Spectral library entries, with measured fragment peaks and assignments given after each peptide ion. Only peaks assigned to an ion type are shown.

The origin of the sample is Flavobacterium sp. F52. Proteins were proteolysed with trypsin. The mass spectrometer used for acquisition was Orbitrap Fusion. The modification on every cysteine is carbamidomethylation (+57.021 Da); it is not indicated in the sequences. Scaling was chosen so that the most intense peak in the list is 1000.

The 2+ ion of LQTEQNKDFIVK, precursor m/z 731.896
723.391,1000[p-NH3 2+] 611.324,724[y10 2+] 666.842,642[y11-NH3 2+] 675.352,344[y11 2+] 722.896,335[p-H2O 2+] 621.356,323[y5]
666.347,274[y11-H2O 2+] 246.183,268[y2] 609.315,264[b10 2+] 1221.650,225[y10] 602.819,219[y10-NH3 2+] 957.459,194[b8]
1217.618,184[b10] 600.296,176[b5] 242.151,166[b2] 506.330,149[y4] 974.545,135[y8-NH3] 479.239,125[b8 2+]
Estimated confidence: 0.99

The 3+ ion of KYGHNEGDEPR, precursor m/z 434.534
587.247,1000[y10 2+] 573.262,641[y5] 702.301,500[y6] 272.172,493[y2] 578.733,479[y10-NH3 2+] 477.203,466[y8 2+]
505.717,399[y9 2+] 816.343,384[y7] 358.151,299[YGH internal] 401.212,269[y3] 486.246,260[b4] 356.658,260[b6-NH3 2+]
516.248,160[y4] 428.855,159[p-NH3 3+] 472.191,146[YGHN internal] 497.202,134[y9-NH3 2+] 578.238,114[y10-H2O 2+] 468.701,110[y8-NH3 2+]
469.219,103[b4-NH3] 600.281,98[b5] 685.292,82[y6-NH3] 300.650,78[b5 2+] 255.143,77[y2-NH3] 235.115,70[b4-NH3 2+]
451.193,67[b8 2+]
Estimated confidence: 0.99

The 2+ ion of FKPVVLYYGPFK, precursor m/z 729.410
591.829,1000[y10 2+] 1182.652,869[y10] 986.527,510[y8] 774.382,469[y6] 448.254,266[y4] 276.171,260[b2]
611.317,256[y5] 887.460,215[y7] 656.381,207[y11 2+ isotope] 296.196,187[PVV internal] 655.877,167[y11 2+] 572.340,60[PVVLY internal]
720.891,60[p-NH3 2+]
Estimated confidence: 0.99

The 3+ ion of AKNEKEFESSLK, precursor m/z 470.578
605.799,1000[y10 2+] 563.302,428[y5] 710.367,301[y6] 434.259,256[y4] 839.411,242[y7] 596.799,182[y10-H2O 2+]
464.905,148[p-NH3 3+] 446.903,148[y11 3+] 597.791,137[y10-NH3 2+ isotope] 597.289,136[y10-NH3 2+] 669.846,135[y11 2+] 567.264,109[b10-NH3 2+]
566.763,108[b10-H2O 2+] 700.360,88[b6] 532.256,70[b9 2+] 632.319,68[b11 2+] 540.271,66[y9-NH3 2+] 484.262,64[y8 2+]
821.397,63[y7-H2O] 539.777,54[y9-H2O 2+] 424.219,53[b7 2+]
Estimated confidence: 0.99